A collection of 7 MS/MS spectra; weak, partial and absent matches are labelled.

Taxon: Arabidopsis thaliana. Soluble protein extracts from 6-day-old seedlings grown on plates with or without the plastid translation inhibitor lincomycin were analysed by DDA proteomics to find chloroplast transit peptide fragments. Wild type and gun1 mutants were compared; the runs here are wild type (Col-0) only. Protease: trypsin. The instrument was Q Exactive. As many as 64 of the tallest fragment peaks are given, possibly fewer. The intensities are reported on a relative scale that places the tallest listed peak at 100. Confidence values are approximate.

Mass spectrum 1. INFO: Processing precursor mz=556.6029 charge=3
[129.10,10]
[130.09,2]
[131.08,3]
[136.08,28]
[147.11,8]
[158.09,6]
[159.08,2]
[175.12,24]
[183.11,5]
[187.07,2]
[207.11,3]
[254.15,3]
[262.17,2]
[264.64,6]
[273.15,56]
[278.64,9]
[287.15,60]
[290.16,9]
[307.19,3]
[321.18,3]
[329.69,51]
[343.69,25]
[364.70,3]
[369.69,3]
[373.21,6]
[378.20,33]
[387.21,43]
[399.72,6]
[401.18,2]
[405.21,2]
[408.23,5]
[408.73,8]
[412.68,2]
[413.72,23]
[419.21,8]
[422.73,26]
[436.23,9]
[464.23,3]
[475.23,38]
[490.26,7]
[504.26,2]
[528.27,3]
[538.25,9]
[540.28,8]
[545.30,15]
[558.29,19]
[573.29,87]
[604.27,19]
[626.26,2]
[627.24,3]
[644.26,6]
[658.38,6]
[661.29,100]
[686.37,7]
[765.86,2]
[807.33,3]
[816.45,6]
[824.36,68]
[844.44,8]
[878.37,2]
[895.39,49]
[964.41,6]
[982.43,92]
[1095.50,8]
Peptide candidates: {"HK(+57.02)EHIAAYGEGNER": 0.30, "HKEH(+57.02)IAAYGEGNER": 0.25, "H(+57.02)KEHIAAYGEGNER": 0.10}
Localization is not certain.
Identified fragments under the best match:
ion	m/z
imm. Y	136.08
y1-NH3	158.09
int GE-CO	159.08
y1	175.12
int GE	187.07
b6-H2O++	378.20
b6++	387.21
y7++	412.68
b7-H2O++	413.72
b7++	422.73
y4	475.23
b8++	504.26
y5	604.27
y6-NH3	644.26
y6	661.29
y7-NH3	807.33
a7	816.45
y7	824.36
b7	844.44
y8-NH3	878.37
y8	895.39

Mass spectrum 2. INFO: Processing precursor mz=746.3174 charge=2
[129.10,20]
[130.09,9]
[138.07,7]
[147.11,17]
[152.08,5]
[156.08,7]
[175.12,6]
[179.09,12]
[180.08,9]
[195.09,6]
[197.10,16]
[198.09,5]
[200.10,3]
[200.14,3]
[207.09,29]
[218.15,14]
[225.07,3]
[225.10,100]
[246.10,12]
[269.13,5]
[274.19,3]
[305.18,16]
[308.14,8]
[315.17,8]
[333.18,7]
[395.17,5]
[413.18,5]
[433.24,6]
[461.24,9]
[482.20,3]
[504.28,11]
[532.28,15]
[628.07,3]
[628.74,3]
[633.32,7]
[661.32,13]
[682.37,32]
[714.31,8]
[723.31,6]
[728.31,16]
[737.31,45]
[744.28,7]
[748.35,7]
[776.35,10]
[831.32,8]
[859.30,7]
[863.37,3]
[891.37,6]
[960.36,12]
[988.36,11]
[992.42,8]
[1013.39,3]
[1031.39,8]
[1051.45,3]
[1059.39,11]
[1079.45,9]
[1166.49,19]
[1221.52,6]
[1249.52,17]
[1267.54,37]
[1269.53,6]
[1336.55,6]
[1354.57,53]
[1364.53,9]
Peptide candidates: {"HSTSSTDDEAQS(+27.99)AK": 0.80, "HSTSST(+27.99)DDEAQSAK": 0.05}
Localization is not certain.
Identified fragments under the best match:
ion	m/z
y1-H2O	129.10
y1-NH3	130.09
y1	147.11
a2	197.10
int AQ	200.10
y2-H2O	200.14
b2-H2O	207.09
y2	218.15
b2	225.10
b3-H2O	308.14
y3-H2O	315.17
y3	333.18
b4-H2O	395.17
b4	413.18
y4	461.24
b5-H2O	482.20
y5	532.28
b12-H2O++	628.74
y6	661.32
prec-H2O++	737.31
y7	776.35
b8	831.32
y8	891.37
b9	960.36
y9	992.42
b10-H2O	1013.39
b10	1031.39
y10	1079.45
y11	1166.49
y12-H2O	1249.52
y12	1267.54
y13-H2O	1336.55
y13	1354.57

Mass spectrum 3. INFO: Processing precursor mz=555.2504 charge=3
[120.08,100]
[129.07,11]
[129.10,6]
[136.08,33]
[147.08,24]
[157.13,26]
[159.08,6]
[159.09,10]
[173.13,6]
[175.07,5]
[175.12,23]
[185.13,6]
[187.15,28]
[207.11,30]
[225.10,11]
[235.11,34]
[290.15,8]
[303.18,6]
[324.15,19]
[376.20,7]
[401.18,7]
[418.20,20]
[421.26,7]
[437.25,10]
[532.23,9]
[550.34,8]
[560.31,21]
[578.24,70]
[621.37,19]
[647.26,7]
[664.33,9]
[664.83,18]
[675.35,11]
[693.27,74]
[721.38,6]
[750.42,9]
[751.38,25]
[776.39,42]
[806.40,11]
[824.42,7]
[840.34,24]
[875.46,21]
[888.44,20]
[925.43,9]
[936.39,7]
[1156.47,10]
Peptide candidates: {"LAWHSAGTFDC(+57.02)QS(+27.99)R": 0.90}
Identified fragments:
ion	m/z
imm. F	120.08
int AG	129.07
a2	157.13
int SA	159.08
imm. W	159.09
y1	175.12
b2	185.13
int HS	225.10
y2	290.15
int WH	324.15
y3-NH3	401.18
y3	418.20
y4	578.24
y11++	647.26
y5	693.27
b8-H2O	806.40
b8	824.42
y6	840.34
y10	1156.47

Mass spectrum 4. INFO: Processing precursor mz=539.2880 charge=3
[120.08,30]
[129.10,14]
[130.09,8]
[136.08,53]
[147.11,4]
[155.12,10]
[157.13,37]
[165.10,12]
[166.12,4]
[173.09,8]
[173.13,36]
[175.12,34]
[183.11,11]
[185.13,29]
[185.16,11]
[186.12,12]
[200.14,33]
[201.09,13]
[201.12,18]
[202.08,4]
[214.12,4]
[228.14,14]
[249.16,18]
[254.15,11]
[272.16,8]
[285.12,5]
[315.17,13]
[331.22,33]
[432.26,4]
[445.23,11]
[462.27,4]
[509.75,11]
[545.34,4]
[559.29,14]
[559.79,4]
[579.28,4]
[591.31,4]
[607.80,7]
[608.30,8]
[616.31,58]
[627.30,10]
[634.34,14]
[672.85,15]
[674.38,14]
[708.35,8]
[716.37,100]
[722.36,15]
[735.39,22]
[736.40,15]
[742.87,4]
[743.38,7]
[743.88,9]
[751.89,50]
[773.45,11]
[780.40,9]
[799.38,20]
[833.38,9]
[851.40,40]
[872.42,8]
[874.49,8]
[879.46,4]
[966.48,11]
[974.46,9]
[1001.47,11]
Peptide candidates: {"LASINVENVETN(+0.98)RR": 0.85, "LASINVEN(+0.98)VETNRR": 0.10}
Localization is not certain.
Identified fragments under the best match:
ion	m/z
a2	157.13
y2++	166.12
int SI-CO	173.13
y1	175.12
int SI-H2O	183.11
b2	185.13
int NV-CO	186.12
int IN-CO	200.14
int SI	201.12
int NV	214.12
int IN	228.14
b3-H2O	254.15
b3	272.16
int SIN	315.17
y2	331.22
y7++	445.23
y8++	509.75
y9++	559.29
y10-NH3++	607.80
y10-NH3++ isotope	608.30
y10++	616.31
y11++	672.85
y12++	716.37
y13-H2O++	742.87
y13-NH3++	743.38
y13-NH3++ isotope	743.88
y13++	751.89
y7-NH3	872.42
y8-NH3	1001.47

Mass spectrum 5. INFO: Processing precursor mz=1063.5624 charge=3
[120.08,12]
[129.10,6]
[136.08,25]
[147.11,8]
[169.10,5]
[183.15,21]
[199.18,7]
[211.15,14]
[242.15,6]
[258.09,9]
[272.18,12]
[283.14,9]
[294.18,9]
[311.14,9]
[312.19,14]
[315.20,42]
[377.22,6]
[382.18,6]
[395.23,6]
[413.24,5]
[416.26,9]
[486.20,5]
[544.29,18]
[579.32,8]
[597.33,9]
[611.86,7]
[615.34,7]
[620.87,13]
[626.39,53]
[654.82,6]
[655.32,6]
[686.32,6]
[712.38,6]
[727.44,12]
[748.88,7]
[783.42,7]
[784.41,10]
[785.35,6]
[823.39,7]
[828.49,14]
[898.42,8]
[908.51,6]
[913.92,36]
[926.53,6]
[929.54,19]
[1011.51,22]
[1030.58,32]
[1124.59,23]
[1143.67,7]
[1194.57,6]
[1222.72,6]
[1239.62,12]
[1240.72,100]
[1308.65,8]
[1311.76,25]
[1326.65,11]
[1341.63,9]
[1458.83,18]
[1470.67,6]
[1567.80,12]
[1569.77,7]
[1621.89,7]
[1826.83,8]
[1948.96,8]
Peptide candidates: {"IIGFHGSAGGNLN(+0.98)SLGAYFAPLTTTTPLTPAK": 0.99}
Identified fragments:
ion	m/z
imm. F	120.08
y1-H2O	129.10
imm. Y	136.08
y1	147.11
int AP	169.10
int PL-CO	183.15
a2	199.18
int PL	211.15
int LGA	242.15
int YF-CO	283.14
int PLT-H2O	294.18
int YF	311.14
int PLT	312.19
y3	315.20
int AYF	382.18
int PLTT	413.24
y4	416.26
y12-H2O++	611.86
int PLTTTT	615.34
y12++	620.87
y6	626.39
b14-H2O++	654.82
b14-NH3++	655.32
b7	712.38
y7	727.44
b16++	748.88
b8	783.42
b17++	784.41
y8	828.49
y9	929.54
b11	1011.51
y10	1030.58
b12	1124.59
y11	1143.67
y12-H2O	1222.72
b13	1239.62
y12	1240.72
b14-H2O	1308.65
y13	1311.76
b14	1326.65
y14	1458.83
b17	1567.80
y15	1621.89
b20	1948.96

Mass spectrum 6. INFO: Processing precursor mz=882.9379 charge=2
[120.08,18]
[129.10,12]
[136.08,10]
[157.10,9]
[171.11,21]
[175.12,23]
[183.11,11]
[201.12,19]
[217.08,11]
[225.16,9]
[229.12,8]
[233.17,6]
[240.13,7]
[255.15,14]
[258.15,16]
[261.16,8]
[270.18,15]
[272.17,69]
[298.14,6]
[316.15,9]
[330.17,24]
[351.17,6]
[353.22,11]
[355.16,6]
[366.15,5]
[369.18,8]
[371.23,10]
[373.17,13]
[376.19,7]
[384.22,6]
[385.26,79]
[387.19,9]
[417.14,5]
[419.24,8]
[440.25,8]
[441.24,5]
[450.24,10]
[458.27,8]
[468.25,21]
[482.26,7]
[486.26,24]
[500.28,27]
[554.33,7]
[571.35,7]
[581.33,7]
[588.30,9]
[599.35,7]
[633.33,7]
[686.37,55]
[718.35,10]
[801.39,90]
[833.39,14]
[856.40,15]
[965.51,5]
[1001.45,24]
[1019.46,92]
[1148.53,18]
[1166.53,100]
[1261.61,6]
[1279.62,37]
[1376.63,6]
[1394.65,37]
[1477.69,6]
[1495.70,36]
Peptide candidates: {"LGVTDLFW(+31.99)DWDLPR": 0.85}
Identified fragments:
ion	m/z
imm. F	120.08
int GV-CO	129.10
int GV	157.10
b2	171.11
y1	175.12
int VT-H2O	183.11
int VT	201.12
int TD	217.08
int DL	229.12
int LF-CO	233.17
int GVT-H2O	240.13
y2-NH3	255.15
int GVT	258.15
int LF	261.16
b3	270.18
y2	272.17
int VTD-H2O	298.14
int VTD	316.15
int TDL	330.17
b4-H2O	353.22
int FW(+31.99)	366.15
b4	371.23
int GVTD	373.17
int DLF	376.19
y3	385.26
int DWD	417.14
a5	458.27
b5-H2O	468.25
b5	486.26
y4	500.28
b6-H2O	581.33
b6	599.35
y5	686.37
y6	801.39
y7-H2O	1001.45
y7	1019.46
y8-H2O	1148.53
y8	1166.53
y9-H2O	1261.61
y9	1279.62
y10-H2O	1376.63
y10	1394.65
y11-H2O	1477.69
y11	1495.70

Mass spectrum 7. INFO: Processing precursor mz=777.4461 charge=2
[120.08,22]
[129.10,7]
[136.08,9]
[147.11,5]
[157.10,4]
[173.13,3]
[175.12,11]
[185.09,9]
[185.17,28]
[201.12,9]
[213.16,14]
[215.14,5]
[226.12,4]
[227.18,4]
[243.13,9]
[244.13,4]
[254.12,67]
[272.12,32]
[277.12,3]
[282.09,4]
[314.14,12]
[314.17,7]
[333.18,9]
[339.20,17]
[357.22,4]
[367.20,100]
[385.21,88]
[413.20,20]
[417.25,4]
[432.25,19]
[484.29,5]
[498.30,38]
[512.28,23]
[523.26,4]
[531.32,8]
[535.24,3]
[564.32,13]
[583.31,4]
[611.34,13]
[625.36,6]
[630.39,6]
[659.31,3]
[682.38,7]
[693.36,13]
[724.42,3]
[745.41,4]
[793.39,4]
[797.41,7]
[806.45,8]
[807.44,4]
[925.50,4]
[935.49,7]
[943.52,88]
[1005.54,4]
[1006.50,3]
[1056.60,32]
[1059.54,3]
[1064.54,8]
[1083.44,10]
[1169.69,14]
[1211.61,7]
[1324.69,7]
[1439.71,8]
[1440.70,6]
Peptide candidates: {"(+27.99)-GVSLLLPTDVVVADK": 0.85}
Identified fragments:
ion	m/z
y1-H2O	129.10
y1	147.11
a2	157.10
int SL-CO	173.13
b2	185.09
int SL	201.12
int LL	227.18
a3	244.13
b3-H2O	254.12
b3	272.12
int PTD	314.14
int DVV	314.17
y3	333.18
a4	357.22
b4-H2O	367.20
b4	385.21
int PTDV	413.20
y4	432.25
b5	498.30
int PTDVV	512.28
y5	531.32
int PTDVVV	611.34
y6	630.39
y7	745.41
y9-H2O	925.50
y9	943.52
y10	1056.60
y11	1169.69